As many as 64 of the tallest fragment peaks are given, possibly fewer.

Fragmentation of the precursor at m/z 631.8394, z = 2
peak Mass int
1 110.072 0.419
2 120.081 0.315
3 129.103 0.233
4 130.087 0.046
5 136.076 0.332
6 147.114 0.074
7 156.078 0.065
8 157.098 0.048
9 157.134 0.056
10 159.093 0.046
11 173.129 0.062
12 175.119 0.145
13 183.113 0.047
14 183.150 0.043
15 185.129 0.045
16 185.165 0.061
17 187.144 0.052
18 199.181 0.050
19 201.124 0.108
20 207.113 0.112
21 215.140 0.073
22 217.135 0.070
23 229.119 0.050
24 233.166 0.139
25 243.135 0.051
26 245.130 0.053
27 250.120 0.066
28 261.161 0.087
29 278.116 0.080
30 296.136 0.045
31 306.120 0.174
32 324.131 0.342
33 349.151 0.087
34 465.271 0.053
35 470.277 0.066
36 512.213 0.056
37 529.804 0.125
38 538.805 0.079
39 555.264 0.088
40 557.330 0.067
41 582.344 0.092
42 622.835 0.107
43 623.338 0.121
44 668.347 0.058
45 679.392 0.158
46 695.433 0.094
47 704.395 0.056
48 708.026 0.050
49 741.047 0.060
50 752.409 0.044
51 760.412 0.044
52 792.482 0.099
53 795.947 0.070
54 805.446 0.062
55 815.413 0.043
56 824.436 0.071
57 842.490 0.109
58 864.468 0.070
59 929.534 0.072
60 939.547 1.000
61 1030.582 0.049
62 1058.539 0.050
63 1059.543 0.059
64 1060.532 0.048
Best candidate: AN[Deamidated]HPFLFFIR, probability 99%
PTMs: deamidation on N2
Molecular formula: C63H87N15O13
Mass error: +2.7 ppm
Share of listed intensity explained: 50%
Bonds covered: 6 of 9
Observed mass: 1261.664 Da
Residues the ladder does not order: A1-N2, F7-I9
What each peak is:
110.072: immonium H
120.081: immonium F
175.119: y1+
217.135: int(PF-CO)
233.166: int(FL-CO)
245.130: int(PF)
261.161: int(FL)
296.136: a3+
306.120: b3-H2O+
324.131: b3+
470.277: y7++
538.805: y8++
582.344: y4+
622.835: parent-H2O++
623.338: parent-H2O++ isotope
695.433: y5+
842.490: y6+
939.547: y7+

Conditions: Taxonomy: Homo sapiens. The technique used to fragment the peptides was HCD.